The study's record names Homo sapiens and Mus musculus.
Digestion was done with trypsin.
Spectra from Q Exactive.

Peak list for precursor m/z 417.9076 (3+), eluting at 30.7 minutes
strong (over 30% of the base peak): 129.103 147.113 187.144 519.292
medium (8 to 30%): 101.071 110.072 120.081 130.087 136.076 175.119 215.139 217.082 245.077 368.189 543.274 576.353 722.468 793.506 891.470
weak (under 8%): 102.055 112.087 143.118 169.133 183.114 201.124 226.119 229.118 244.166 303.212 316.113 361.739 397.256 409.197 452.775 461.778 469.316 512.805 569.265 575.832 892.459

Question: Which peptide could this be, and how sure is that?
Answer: TLDEAPRPPKK
Conf.: 0.99

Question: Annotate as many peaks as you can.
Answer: 187.144 = a2, 129.103 = y1-H2O, 519.292 = y9++, 147.113 = y1, 245.077 = internal DE, 130.087 = y1-NH3, 722.468 = y6, 217.082 = internal DE-CO, 215.139 = b2, 793.506 = y7, 397.256 = y7++, 575.832 = y10++, 229.118 = internal LD, 102.055 = imm. E, 461.778 = y8++, 201.124 = internal LD-CO, 361.739 = y6++, 452.775 = y8-H2O++, 316.113 = internal DEA, 112.087 = imm. R-NH3, 469.316 = y4